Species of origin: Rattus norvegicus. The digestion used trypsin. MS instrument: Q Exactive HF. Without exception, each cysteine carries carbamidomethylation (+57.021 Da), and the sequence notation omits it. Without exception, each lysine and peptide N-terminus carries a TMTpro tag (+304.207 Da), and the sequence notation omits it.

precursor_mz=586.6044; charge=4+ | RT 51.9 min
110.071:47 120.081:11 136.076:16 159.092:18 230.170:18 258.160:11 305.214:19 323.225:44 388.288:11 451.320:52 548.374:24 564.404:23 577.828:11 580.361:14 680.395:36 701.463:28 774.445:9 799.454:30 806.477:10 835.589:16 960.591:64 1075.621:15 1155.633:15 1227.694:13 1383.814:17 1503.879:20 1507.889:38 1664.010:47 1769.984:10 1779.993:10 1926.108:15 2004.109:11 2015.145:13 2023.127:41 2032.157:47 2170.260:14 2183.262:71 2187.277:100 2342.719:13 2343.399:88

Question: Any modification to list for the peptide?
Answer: Yes, the peptide bears deamidation on N7.

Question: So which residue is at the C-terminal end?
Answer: That is lysine (K).

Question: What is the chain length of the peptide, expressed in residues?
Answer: 13 amino acid residues.

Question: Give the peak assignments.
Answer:
* 451.320 = y1 +K
* 548.374 = y2 +P
* 960.591 = y6
* 1075.621 = y7 +N[Deamidated]
* 1664.010 = y10 +GVK
* 1926.108 = y12 +FD
* 680.395 = b3 +IFD
* 1383.814 = b7
* 2343.399 = p
* 120.081 = Imm-F
* 305.214 = whole tag

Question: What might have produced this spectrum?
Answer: IFDGVKN[Deamidated]GAQRPK
Certainty: very strong

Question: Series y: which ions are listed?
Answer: y1, y2, y6, y7, y10 and y12.

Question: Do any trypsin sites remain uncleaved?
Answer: Missed after K6; count 1.